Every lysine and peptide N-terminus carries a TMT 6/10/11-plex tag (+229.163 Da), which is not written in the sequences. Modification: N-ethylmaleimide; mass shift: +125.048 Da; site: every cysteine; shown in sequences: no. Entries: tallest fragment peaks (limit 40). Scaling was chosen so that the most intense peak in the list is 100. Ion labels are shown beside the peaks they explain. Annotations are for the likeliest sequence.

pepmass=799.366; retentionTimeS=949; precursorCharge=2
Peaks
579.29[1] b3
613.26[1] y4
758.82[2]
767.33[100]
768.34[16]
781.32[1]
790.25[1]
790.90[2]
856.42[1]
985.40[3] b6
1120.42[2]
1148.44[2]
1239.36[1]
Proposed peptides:
  EGYYNEYM[Oxidation]QR	0.90
Mods: oxidation on M8
Intensity explained: 4%
Residues whose order the peaks leave open: E1-Y3, Y4-E6, Y7-R10

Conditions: The analysed material came from Mus musculus. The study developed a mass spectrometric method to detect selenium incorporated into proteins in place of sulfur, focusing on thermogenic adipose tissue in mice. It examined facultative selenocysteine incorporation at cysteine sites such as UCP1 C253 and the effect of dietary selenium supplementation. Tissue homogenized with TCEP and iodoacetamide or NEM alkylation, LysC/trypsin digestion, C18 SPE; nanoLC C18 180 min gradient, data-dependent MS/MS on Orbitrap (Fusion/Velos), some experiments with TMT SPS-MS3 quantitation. Proteins were cut into peptides with trypsin. Peptides were fragmented with CID and the spectra were recorded on LTQ Orbitrap Velos. Fragment m/z values are accurate only to about 0.5.